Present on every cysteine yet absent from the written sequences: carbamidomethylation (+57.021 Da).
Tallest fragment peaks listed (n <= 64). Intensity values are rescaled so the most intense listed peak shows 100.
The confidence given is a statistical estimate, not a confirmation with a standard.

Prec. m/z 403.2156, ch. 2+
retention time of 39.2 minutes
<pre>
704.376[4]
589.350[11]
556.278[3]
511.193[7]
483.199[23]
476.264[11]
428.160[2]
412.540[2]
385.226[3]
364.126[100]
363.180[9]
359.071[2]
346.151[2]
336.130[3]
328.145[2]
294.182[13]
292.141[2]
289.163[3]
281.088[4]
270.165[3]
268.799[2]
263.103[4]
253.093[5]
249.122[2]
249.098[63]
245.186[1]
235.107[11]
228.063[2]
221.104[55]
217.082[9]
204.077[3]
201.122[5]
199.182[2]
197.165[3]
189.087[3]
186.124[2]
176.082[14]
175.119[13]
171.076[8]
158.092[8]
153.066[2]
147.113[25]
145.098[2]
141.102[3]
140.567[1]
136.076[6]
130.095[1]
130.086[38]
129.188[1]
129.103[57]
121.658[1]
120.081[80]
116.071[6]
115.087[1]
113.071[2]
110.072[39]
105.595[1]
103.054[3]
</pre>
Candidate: TDLIGMR
Assignment confidence: highly likely, 90%
Other possibilities: nothing close
PTMs: none
Matched intensity: 10%
Bond coverage: 5 of 6
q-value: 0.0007
Measured neutral mass: 804.417 Da
Order not fixed by the main ion series: G5-M6
Ion assignments: 175.119 is y1 | 589.350 is y5 | 476.264 is y4 | 363.180 is y3 | 217.082 is b2 | 158.092 is y1-17 | 704.376 is y6 | 189.087 is a2 | 346.151 is y3-17

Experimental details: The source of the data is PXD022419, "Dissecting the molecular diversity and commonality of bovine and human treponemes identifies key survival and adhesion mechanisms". Protease used: trypsin. Instrument = Q Exactive.